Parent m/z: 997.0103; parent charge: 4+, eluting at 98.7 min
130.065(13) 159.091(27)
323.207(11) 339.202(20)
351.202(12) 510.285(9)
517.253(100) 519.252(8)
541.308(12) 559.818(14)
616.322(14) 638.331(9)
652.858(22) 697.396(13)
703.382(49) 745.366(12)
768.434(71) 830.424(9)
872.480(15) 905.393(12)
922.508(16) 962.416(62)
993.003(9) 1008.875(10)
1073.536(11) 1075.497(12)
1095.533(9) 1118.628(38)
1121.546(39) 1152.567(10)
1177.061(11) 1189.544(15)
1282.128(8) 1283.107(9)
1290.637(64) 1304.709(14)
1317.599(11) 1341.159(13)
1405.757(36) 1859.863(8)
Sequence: GIRVN[+0.9840]GVAPGPVWTPIQPASKPAEMIQNLGC[+57.0215]EVPMNR, very likely, 85%; else something else, long shot, 15%
Modified residues: deamidation on N5 and carbamidomethylation on C31
Calculated monoisotopic mass: 3984.0172 Da
Error: -1.3 ppm
Intensity explained: 88%
Residues the ladder does not order: G1-N5, G6-V7, P9-G10, P15-Q17, P18-I26, P34-R37
Ions assigned:
y(4)	517.25
y(5)	616.32
y(6)	745.37
y(7)	905.39
y(8)	962.42
y(9)	1075.50
y(10)	1189.54
y(11)	1317.60
y(20)++	1121.55
y(23)++	1290.64
y(24)++	1341.16
b(5)	541.31
b(7)	697.40
b(8)	768.43
b(10)	922.51
b(11)++	510.29
b(12)	1118.63
b(12)++	559.82
b(13)	1304.71
b(13)++	652.86
b(14)	1405.76
b(14)++	703.38
b(17)++	872.48
y(21)-NH3++	1177.06
y(23)-NH3++	1282.13
int(PIQ)	339.20
int(PGPV)	351.20
int(PGPVWT)	638.33
immonium W	159.09

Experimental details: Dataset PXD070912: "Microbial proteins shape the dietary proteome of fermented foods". Sample conditions: material: tempeh; extract: SDS lysate, S-Trap tryptic peptides. Proteolytic enzyme: trypsin. Setup: Orbitrap Exploris 480, HCD.